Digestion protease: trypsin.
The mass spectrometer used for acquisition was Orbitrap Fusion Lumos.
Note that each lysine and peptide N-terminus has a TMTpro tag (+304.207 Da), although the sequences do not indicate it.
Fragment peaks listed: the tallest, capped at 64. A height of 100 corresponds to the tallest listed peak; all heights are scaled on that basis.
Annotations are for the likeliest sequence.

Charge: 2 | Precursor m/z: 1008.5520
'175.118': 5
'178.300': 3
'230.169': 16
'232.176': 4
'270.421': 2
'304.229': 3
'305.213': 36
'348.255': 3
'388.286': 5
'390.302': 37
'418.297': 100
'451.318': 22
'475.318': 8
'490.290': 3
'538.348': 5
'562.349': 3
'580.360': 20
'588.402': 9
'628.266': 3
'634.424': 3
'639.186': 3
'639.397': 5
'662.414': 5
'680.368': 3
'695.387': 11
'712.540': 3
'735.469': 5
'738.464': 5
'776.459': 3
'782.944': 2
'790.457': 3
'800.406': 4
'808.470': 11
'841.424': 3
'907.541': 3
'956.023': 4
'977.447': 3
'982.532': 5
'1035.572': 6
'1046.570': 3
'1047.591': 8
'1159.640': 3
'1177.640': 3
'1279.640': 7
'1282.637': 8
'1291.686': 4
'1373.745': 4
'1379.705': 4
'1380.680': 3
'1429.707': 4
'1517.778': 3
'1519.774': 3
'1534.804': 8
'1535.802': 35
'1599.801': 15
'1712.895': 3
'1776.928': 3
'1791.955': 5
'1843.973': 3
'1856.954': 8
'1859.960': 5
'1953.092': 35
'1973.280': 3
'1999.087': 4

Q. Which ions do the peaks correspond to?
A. 305.213 tag ion, 390.302 a1, 418.297 b1, 451.318 y1, 562.349 y2-H2O, 580.360 y2, 634.424 a3, 662.414 b3, 695.387 y3, 776.459 b4, 790.457 y4-H2O, 808.470 y4, 907.541 y5, 1047.591 y7-CH4SO, 1534.804 y11-CH4SO

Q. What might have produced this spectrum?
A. {"LPFNEGM[Oxidation]VLDEK": "very high, 99%"}

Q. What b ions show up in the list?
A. b1, b3 and b4.

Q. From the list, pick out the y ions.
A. y1, y2, y3, y4 and y5.